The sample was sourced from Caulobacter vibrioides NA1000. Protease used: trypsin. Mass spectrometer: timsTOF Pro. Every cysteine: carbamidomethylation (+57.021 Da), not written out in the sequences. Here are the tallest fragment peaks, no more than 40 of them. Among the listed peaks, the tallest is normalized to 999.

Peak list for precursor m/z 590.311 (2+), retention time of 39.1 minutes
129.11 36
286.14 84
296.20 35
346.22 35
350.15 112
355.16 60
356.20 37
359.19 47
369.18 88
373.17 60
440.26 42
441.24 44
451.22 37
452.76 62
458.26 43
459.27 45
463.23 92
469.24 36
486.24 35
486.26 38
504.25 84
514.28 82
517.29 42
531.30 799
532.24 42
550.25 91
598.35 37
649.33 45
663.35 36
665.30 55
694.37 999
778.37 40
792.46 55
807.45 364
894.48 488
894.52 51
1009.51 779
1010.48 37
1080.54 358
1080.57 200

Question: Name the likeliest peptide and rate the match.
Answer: VADSLYWLGR (0.99)

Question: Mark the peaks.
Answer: 531.30 -> y4+, 694.37 -> y5+ +Y, 807.45 -> y6+ +L, 894.48 -> y7+ +S, 1009.51 -> y8+ +D, 1080.54 -> y9+ +A, 286.14 -> b3+ +VAD, 373.17 -> b4+ +S, 486.26 -> b5+ +L, 649.33 -> b6+ +Y, 514.28 -> y4-NH3+, 355.16 -> b4-H2O+, 458.26 -> a5+, 350.15 -> int YW, 463.23 -> int LYW

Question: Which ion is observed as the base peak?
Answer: The peak at m/z 694.37 is the ion y5+, which here means the last 5 residues (YWLGR), charge 1+.